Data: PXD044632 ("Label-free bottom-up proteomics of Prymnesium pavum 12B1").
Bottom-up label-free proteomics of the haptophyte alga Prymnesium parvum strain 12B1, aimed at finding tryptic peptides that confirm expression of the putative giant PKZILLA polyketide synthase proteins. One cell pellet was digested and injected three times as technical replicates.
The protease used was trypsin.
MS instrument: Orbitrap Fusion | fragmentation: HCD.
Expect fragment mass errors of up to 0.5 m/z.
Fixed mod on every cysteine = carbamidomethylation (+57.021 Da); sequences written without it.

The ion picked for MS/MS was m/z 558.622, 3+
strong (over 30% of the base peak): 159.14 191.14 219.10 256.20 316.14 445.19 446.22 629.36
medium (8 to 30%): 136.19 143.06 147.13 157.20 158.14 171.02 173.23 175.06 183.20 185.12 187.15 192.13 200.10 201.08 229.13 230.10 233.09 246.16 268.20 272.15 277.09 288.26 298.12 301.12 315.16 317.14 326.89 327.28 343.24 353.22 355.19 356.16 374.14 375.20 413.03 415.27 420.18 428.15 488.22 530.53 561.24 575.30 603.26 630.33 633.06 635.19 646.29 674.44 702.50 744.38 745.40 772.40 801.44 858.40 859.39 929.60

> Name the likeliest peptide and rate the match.
AFEAALAAANDALAQAR [99%]

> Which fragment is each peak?
175.06 → y1
246.16 → y2
374.14 → y3
445.19 → y4
629.36 → y6
315.16 → y6^2+
744.38 → y7
858.40 → y8
219.10 → b2
603.26 → b6
745.40 → b8
229.13 → y2-17
356.16 → y3-18
428.15 → y4-17
201.08 → b2-18
191.14 → a2
575.30 → a6
646.29 → a7

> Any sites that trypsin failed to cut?
There are none.

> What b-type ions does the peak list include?
b2, b6 and b8.

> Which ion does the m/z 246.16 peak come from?
At m/z 246.16: y2, corresponding to the last 2 residues (AR), charge 1+.

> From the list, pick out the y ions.
y1, y2, y3, y4, y6, y7 and y8.